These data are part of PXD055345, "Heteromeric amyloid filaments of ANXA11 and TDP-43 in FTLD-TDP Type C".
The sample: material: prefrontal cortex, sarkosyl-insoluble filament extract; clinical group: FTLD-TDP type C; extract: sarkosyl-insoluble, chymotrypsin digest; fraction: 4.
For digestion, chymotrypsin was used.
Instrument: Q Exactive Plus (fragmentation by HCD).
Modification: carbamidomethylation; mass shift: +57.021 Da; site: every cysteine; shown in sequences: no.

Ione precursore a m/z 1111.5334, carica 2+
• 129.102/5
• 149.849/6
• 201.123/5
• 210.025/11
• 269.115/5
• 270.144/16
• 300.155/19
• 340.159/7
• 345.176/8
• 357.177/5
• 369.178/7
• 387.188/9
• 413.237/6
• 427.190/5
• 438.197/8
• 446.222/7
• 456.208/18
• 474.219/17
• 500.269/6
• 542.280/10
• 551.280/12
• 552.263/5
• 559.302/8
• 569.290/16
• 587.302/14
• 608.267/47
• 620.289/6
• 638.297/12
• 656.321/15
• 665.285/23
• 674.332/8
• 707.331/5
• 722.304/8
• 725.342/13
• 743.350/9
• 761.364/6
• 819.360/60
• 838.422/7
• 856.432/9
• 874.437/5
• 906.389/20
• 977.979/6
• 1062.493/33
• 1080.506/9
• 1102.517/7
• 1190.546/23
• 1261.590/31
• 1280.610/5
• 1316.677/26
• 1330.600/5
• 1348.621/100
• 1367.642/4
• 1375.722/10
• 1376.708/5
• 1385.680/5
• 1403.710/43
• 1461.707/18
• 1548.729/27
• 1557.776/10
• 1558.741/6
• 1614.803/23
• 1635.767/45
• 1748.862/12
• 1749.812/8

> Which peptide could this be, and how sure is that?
{"SSLGELSSISAQRSPGGPGGGASY": "99%"}

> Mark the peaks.
* 269.115 = y2
* 608.267 = y7
* 665.285 = y8
* 722.304 = y9
* 819.360 = y10
* 906.389 = y11
* 1062.493 = y12
* 1190.546 = y13
* 1261.590 = y14
* 1348.621 = y15
* 1461.707 = y16
* 1548.729 = y17
* 1635.767 = y18
* 1748.862 = y19
* 345.176 = b4
* 474.219 = b5
* 587.302 = b6
* 674.332 = b7
* 761.364 = b8
* 1316.677 = b13
* 1403.710 = b14
* 1557.776 = b16
* 1614.803 = b17
* 856.432 = b18++
* 1330.600 = y15-H2O
* 270.144 = b3-H2O
* 456.208 = b5-H2O
* 569.290 = b6-H2O
* 656.321 = b7-H2O
* 743.350 = b8-H2O
* 446.222 = a5
* 1375.722 = a14
* 1102.517 = prec-H2O++
* 201.123 = int. SL
* 300.155 = int. LGE
* 340.159 = int. PGGGA
* 387.188 = int. SLGE
* 413.237 = int. LGEL
* 427.190 = int. PGGGAS